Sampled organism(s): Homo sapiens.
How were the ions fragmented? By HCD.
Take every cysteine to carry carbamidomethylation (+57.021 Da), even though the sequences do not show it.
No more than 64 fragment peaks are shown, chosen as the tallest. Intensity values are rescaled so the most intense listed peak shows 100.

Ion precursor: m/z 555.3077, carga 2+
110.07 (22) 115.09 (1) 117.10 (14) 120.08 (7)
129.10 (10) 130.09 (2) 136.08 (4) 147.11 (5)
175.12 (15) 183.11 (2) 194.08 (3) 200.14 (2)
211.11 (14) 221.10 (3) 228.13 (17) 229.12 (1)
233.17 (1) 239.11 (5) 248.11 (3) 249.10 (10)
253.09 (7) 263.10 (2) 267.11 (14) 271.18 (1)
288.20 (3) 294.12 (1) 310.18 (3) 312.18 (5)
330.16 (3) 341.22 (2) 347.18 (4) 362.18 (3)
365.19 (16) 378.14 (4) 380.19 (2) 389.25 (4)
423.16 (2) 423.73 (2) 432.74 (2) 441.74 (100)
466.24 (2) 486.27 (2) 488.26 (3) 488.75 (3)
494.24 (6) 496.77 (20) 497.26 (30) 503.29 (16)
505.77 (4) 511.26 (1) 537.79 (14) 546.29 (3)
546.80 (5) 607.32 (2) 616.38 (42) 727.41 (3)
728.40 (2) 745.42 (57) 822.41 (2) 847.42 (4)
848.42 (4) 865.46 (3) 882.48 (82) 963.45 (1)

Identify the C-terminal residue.
R, that is, arginine.

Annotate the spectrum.
imm H 110.07
y1 175.12
a2 200.14
b2-NH3 211.11
b2 228.13
HE-CO internal 239.11
HE-H2O internal 249.10
HE internal 267.11
y2-NH3 271.18
y2 288.20
b3-H2O 347.18
HEI-H2O internal 362.18
b3 365.19
HEI internal 380.19
y3 389.25
y7-H2O++ 432.74
y7++ 441.74
a4 466.24
y4-NH3 486.27
b4 494.24
y8-H2O++ 496.77
y8-NH3++ 497.26
y4 503.29
y8++ 505.77
prec-NH3++ 546.80
b5 607.32
y5 616.38
y6-H2O 727.41
y6 745.42
b7 822.41
y7-NH3 865.46
y7 882.48

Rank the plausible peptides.
VQHEINTLR, firm

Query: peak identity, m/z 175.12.
What appears at m/z 175.12 is y1, namely the last residue (R), charge 1+.

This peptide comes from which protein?
RANBP2-like and GRIP domain-containing protein 1 (RGPD1, P0DJD0), residues 547 to 555; number of other genes with the same peptide: 6.

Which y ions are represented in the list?
y1, y2, y3, y4, y5, y6, y7 and y8.

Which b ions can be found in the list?
b2, b3, b4, b5 and b7.